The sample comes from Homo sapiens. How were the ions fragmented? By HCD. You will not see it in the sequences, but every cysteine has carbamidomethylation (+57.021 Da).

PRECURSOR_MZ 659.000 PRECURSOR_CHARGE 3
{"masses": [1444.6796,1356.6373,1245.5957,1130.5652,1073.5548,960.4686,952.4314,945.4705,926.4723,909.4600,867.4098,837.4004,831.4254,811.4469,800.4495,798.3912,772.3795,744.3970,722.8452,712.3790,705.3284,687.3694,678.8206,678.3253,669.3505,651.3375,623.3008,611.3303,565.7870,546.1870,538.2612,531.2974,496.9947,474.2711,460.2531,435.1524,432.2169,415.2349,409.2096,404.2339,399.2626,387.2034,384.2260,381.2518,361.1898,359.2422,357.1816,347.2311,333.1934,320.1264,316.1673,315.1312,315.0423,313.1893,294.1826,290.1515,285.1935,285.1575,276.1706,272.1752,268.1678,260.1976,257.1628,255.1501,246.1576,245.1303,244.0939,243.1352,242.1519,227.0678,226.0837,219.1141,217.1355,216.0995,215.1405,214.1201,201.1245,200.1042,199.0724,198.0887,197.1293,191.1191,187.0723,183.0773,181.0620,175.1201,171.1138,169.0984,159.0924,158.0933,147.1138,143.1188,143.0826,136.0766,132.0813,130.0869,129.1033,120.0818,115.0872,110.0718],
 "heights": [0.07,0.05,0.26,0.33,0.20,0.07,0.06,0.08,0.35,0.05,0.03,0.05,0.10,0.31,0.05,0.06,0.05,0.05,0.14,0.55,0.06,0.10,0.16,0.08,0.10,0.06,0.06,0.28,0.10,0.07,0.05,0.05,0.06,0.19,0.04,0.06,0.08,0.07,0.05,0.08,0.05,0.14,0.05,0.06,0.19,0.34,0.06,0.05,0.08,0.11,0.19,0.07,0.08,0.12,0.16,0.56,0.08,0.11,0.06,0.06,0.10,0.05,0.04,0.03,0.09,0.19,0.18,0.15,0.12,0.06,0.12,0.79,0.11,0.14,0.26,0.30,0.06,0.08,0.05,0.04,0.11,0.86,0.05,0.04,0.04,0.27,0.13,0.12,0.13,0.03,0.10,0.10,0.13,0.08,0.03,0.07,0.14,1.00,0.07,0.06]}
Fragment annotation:
  175.1201 y1 +R
  246.1576 y2 +A
  359.2422 y3 +L
  474.2711 y4 +D
  611.3303 y5 +H
  712.3790 y6 +T
  811.4469 y7 +V
  926.4723 y8 +N[+0.9840]
  1130.5652 y10 +GF
  565.7870 y10²⁺
  1245.5957 y11 +D
  623.3008 y11²⁺
  1444.6796 y13 +AQ
  722.8452 y13²⁺
  772.3795 y14²⁺ +V
  219.1141 b2 +AF
  290.1515 b3 +A
  361.1898 b4 +A
  531.2974 b6 +AV
  158.0933 y1-NH3
  1356.6373 y12-NH3
  678.3253 y12-H2O²⁺
  678.8206 y12-NH3²⁺
  191.1191 a2
  333.1934 a4
  115.0872 internal AA-CO
  143.0826 internal AA
  143.1188 internal AV-CO
  171.1138 internal AV
  200.1042 internal AQ
  201.1245 internal VT
  214.1201 internal AAA
  216.0995 internal QD-CO
  242.1519 internal AAV
  244.0939 internal QD
  313.1893 internal AAAV
  315.1312 internal AQD
  320.1264 internal DGF
  435.1524 internal DGFN[+0.9840]
  110.0718 imm(H)
  120.0818 imm(F)
Best hit: AFAAAVAQDGFN[+0.9840]VTHDLAR
P(correct): 99%
Modified residues: deamidation on N12
Chemical formula: C87H131N25O28
Monoisotopic mass: 1973.9595 Da
Share of listed intensity explained: 65%
Bond coverage: 15 of 18
Protein match: Glutathione hydrolase 7 (GGT7, Q9UJ14)
Residues: 256-274
Precursor neutral mass: 1973.978 Da
Order taken from the database: A1-F2, A7-Q8, G10-F11